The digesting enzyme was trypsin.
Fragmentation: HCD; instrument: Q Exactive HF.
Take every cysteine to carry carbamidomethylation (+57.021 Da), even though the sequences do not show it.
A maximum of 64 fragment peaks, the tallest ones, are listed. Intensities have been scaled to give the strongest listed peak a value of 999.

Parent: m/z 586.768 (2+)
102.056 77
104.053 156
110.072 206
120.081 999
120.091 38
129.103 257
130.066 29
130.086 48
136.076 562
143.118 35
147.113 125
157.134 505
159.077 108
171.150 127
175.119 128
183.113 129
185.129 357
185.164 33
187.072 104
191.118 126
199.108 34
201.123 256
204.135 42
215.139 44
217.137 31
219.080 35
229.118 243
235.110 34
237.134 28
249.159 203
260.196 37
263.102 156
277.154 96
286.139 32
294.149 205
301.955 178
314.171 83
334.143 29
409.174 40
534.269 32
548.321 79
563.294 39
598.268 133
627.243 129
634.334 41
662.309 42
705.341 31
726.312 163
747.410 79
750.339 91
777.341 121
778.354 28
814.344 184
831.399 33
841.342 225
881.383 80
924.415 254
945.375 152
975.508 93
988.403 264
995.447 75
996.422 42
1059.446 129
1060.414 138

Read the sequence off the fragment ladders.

The precursor at m/z 586.768, charge 2+, has a neutral mass of 1171.521 Da.

Reading from the C-terminal end, the y series starts at water plus a proton (19.018):
y1 147.113: +128.095 = K
y2 294.149: +147.036 = M(+15.99)
y3 409.174: +115.025 = D
y 627.243: +218.069 = maybe A + M(+15.99), or M + S; order not shown
y 726.312: +99.069 = V
y 841.342: +115.030 = D
y 988.403: +147.061 = F
y 1059.446: +71.043 = A
How far from the last y ion to MH+? 113.08 = L/I

Result: LAFDV(218.069 Da)DM[+15.9949]K, incomplete where a mass is shown. Mass does not tell L from I, so L stands for either.

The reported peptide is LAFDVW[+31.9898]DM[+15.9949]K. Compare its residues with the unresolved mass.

218.069: W[+31.9898], 218.069 by calculation
Its calculated mass is 1171.522 Da, and the precursor gives 1171.521.

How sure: highly likely
Fragment assignments:
147.113  y1
294.149  y2
409.174  y3
627.243  y4
726.312  y5
841.342  y6
988.403  y7
1059.446  y8
185.129  b2
129.103  y1-H2O
130.086  y1-NH3
777.341  y6-CH4SO
924.415  y7-CH4SO
995.447  y8-CH4SO
157.134  a2
104.053  M immonium
120.081  F immonium